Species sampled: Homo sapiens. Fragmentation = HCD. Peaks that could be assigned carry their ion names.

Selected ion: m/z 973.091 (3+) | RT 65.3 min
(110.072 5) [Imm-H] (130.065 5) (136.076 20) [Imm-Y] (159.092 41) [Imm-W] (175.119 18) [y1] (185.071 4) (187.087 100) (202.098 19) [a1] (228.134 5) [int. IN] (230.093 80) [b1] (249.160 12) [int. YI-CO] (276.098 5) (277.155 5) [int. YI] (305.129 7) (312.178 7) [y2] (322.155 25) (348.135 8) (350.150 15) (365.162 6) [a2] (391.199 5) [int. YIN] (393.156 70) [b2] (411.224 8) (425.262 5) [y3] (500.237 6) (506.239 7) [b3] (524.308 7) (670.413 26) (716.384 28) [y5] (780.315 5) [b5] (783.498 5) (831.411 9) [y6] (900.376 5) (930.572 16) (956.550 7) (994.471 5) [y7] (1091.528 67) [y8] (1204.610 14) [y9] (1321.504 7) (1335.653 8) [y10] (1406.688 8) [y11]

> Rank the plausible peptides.
[+43.0058]-WYINC[+57.0215]FGC[+57.0215]ETHAMLPYDQYLHR
Estimated confidence: almost certain, 99%
Other possibilities: -

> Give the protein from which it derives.
Glucose-6-phosphate isomerase (GPI, P06744), residues 326 to 347.

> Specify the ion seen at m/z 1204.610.
m/z 1204.610, ion y9, the last 9 residues (LPYDQYLHR), charge 1+.